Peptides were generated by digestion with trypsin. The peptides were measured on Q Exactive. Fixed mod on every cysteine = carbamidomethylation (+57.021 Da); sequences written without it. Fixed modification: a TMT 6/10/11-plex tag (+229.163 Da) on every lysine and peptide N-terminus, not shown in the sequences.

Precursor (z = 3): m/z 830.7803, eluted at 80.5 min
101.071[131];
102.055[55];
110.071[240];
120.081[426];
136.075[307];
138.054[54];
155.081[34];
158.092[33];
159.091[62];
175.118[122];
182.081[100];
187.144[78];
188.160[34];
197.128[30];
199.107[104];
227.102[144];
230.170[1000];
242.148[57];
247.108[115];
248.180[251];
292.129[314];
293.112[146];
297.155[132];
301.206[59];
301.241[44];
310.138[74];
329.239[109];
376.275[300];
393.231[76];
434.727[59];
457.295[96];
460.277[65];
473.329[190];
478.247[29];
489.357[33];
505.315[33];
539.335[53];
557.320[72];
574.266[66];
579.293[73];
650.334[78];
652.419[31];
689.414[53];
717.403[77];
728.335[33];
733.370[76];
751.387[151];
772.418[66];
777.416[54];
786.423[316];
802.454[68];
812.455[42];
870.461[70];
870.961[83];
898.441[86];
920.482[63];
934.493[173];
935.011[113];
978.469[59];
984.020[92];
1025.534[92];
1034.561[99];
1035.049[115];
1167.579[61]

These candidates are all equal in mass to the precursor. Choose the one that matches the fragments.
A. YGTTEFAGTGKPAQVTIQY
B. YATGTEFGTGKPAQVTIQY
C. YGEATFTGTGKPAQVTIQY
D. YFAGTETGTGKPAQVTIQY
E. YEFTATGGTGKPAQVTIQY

C
Count the b and y ions that match: 9 for A, 10 for B, 12 for C, 10 for D and 9 for E.

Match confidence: secure
Fragment assignments: 182.081 [y1]; 310.138 [y2]; 393.231 [b1]; 579.293 [b3]; 650.334 [b4]; 751.387 [b5]; 898.441 [b6]; 786.423 [b11^2+]; 870.461 [b13^2+]; 934.493 [b14^2+]; 984.020 [b15^2+]; 1034.561 [b16^2+]; 292.129 [y2-18]; 293.112 [y2-17]; 733.370 [b5-18]; 777.416 [b11-18^2+]; 1025.534 [b16-18^2+]; 297.155 [int. PAQ]; 101.071 [immonium Q]; 102.055 [immonium E]; 120.081 [immonium F]; 136.075 [immonium Y]; 230.170 [whole tag]; 870.961 [b13^2+ 13C]